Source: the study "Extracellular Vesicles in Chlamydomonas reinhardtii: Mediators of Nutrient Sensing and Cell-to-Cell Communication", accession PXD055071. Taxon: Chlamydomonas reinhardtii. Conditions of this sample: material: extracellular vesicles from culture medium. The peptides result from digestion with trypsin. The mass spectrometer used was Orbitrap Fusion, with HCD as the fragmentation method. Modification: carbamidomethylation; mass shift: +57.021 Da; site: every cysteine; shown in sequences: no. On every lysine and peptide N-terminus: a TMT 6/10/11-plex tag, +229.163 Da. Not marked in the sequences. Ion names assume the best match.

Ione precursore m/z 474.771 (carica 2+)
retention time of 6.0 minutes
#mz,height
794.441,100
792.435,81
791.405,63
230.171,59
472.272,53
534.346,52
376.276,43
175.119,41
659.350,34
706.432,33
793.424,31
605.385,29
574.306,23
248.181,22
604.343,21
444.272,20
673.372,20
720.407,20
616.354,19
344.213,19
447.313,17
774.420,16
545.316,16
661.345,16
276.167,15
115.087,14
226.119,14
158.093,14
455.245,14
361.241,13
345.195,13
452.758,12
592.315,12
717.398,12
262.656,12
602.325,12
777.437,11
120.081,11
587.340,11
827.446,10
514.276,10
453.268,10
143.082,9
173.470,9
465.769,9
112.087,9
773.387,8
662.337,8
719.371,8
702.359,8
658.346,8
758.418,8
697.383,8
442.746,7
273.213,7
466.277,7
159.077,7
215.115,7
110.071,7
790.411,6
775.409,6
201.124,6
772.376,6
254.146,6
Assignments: 175.12 is y1 +R; 604.34 is y6; 345.20 is b1 +D; 444.27 is b2 +V; 545.32 is b3 +T; 616.35 is b4 +A; 717.40 is b5 +T; 774.42 is b6 +G; 158.09 is y1-NH3; 215.12 is y2-NH3; 465.77 is precursor-H2O^2; 112.09 is R-NH3 immonium; 230.17 is whole tag
Peptide matches:
1) DVTATGR: 98%
Calculated monoisotopic mass: 947.5239 Da | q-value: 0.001 | Protein: Small nuclear ribonucleoprotein Sm D3 (CHLRE_10g455300v5, A8I0E2) | Taxon: Chlamydomonas reinhardtii | Stretches of unproven order: none